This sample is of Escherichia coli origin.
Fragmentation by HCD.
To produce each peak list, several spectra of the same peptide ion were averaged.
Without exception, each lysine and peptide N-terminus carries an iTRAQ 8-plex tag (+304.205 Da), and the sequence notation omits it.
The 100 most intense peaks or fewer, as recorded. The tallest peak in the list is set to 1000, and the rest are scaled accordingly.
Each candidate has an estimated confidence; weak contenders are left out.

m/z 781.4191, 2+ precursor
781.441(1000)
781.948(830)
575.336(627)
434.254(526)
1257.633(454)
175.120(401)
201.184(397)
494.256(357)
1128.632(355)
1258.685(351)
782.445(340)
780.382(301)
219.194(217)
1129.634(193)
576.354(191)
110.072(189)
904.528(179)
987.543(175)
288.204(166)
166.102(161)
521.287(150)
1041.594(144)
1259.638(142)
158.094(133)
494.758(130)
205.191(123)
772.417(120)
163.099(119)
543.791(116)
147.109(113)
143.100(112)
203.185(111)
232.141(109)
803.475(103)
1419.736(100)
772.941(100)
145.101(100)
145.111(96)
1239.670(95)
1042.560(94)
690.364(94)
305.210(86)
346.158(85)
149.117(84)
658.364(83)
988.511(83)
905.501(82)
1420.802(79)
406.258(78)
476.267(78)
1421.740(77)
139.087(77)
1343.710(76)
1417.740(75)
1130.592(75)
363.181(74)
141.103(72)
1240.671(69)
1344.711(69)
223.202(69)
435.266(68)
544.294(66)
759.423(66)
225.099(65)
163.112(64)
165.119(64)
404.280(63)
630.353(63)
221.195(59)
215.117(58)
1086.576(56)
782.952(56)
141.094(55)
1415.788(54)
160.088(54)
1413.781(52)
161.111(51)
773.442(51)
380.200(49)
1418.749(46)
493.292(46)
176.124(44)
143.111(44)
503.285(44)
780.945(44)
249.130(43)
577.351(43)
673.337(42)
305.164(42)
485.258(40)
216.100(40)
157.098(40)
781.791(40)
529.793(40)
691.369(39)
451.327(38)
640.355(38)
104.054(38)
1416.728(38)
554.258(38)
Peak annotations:
m/z 175.120: y1 +R
m/z 232.141: y2 +G
m/z 363.181: y3 +M
m/z 476.267: y4 +L
m/z 575.336: y5 +V
m/z 690.364: y6 +D
m/z 434.254: b1 +E
m/z 521.287: b2 +S
m/z 658.364: b3 +H
m/z 494.256: b6^2+ +TID
m/z 1086.576: b7 +V
m/z 543.791: b7^2+
m/z 158.094: y1-17
m/z 215.117: y2-17
m/z 346.158: y3-17
m/z 673.337: y6-17
m/z 503.285: b2-18
m/z 640.355: b3-18
m/z 485.258: b6-18^2+
m/z 406.258: a1
m/z 493.292: a2
m/z 630.353: a3
m/z 772.417: precursor-18^2+
m/z 225.099: int SH
m/z 104.054: M immonium
m/z 110.072: H immonium
m/z 305.210: whole tag
m/z 176.124: y1 isotope
m/z 494.758: b6^2+ isotope
m/z 544.294: b7^2+ isotope
m/z 691.369: y6 isotope
Match: ESHTIDVLMGR
Est. probability: 99%
PTMs: only the fixed ones
Share of listed intensity explained: 31%
Protein: Transcriptional regulatory protein PhoP (phoP, P23836)
Taxon: Escherichia coli
Stretches of unproven order: T4-I5